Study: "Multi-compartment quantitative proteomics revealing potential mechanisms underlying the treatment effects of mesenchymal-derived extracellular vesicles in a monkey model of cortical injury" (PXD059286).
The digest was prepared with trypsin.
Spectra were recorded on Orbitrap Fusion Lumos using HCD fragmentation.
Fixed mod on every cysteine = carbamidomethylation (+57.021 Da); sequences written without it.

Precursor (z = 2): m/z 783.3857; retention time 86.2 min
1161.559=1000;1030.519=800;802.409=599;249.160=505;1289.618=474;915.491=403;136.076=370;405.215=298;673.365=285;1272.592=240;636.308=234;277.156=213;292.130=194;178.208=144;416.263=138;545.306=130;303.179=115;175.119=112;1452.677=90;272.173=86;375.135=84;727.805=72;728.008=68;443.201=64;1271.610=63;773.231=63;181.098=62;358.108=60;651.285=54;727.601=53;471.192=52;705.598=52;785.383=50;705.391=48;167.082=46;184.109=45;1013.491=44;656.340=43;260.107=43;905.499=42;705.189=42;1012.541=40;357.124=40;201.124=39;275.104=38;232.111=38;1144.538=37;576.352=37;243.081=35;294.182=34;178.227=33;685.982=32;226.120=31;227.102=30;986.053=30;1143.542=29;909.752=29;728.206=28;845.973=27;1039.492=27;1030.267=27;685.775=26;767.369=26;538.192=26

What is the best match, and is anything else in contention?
{"IYQMDIEQELQR": "almost certain, 99%"}

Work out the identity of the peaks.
[(175.119, "y1"), (303.179, "y2"), (416.263, "y3"), (545.306, "y4"), (673.365, "y5"), (802.409, "y6"), (915.491, "y7"), (1030.519, "y8"), (1161.559, "y9"), (1289.618, "y10"), (1452.677, "y11"), (277.156, "b2"), (405.215, "b3"), (651.285, "b5"), (656.340, "y5-NH3"), (785.383, "y6-NH3"), (1013.491, "y8-NH3"), (1143.542, "y9-H2O"), (1144.538, "y9-NH3"), (1271.610, "y10-H2O"), (1272.592, "y10-NH3"), (636.308, "y10-H2O^2+"), (249.160, "a2"), (232.111, "internal QM-CO"), (260.107, "internal QM"), (292.130, "internal YQ"), (375.135, "internal QMD"), (136.076, "immonium Y")]

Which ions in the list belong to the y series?
y1, y2, y3, y4, y5, y6, y7, y8, y9, y10 and y11.

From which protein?
Apolipoprotein B-100 (APOB, F7CEU1), residues 2519 to 2530 (other genes whose proteins hold it: 1).

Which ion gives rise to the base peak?
m/z: 1161.559 | Ion: y9 | Description: the last 9 residues (MDIEQELQR), charge 1+